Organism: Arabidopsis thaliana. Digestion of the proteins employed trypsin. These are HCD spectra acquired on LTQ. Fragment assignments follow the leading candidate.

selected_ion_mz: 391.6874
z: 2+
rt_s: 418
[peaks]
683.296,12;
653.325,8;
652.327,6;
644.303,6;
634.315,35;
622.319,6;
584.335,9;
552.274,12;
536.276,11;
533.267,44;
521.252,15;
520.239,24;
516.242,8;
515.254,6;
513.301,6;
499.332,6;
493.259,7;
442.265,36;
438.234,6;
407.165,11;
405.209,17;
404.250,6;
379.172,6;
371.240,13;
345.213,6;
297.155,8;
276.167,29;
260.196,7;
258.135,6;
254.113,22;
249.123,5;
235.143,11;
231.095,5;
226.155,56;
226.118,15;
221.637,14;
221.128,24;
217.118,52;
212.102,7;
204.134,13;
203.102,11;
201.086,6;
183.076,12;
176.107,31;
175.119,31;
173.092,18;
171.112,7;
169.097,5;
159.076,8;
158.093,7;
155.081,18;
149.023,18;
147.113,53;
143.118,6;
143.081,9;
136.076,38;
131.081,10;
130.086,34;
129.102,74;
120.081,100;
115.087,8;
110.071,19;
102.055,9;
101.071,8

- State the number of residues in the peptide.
  7 residues long.

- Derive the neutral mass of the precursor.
  781.360 Da, found by subtracting 1.00728 from the m/z and multiplying the difference by 2.

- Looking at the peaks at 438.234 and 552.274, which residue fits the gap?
  Here the gap is 114.040, a match for asparagine (N) with its residue mass of 114.043.

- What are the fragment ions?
  y1 +K = 147.113; y4 +FGS = 438.234; y5 +N = 552.274; b2 +TE = 231.095; y1-H2O = 129.102; y1-NH3 = 130.086; y2-NH3 = 217.118; a2 = 203.102; imm. E = 102.055; imm. F = 120.081

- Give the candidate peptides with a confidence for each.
  - TENFGSK, probability 0.85